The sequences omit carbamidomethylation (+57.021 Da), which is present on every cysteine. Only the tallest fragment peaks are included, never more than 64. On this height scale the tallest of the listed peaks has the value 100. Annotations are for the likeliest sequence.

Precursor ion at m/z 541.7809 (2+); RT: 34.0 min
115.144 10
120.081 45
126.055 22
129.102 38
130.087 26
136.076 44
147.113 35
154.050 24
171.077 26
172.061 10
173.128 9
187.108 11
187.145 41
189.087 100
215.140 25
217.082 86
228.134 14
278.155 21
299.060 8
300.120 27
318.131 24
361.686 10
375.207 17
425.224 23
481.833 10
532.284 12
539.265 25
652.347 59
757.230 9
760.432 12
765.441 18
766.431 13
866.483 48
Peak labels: a2 (189.087); b2 (217.082); y5 (652.347); y7 (866.483); imm(F) (120.081); internal TI-CO (187.145); y1-H2O (129.102); y1 (147.113); b3-H2O (300.120); y1-NH3 (130.087); y4 (539.265); internal TI (215.140); b3 (318.131); y3 (425.224); y2 (278.155); y6 (765.441); internal LNF (375.207); internal LN (228.134)
Top hit: SETILNFMK
Match confidence: 99%
Alternative assignments: n/a
Calculated mass: 1081.5478 Da
Error: -0.5 ppm
Bond coverage: 7 of 8
Residues the ladder does not order: S1-E2

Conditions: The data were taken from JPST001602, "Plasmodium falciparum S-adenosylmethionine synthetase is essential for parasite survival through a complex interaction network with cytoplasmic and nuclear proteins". Conditions of this sample: organism: Plasmodium falciparum; strain: NF54; extract: streptavidin pull-down of biotinylated proteins; method: nanoLC-MS/MS Orbitrap Exploris 480 DDA positive mode. The digest was prepared with trypsin. MS2 fragmentation method: HCD.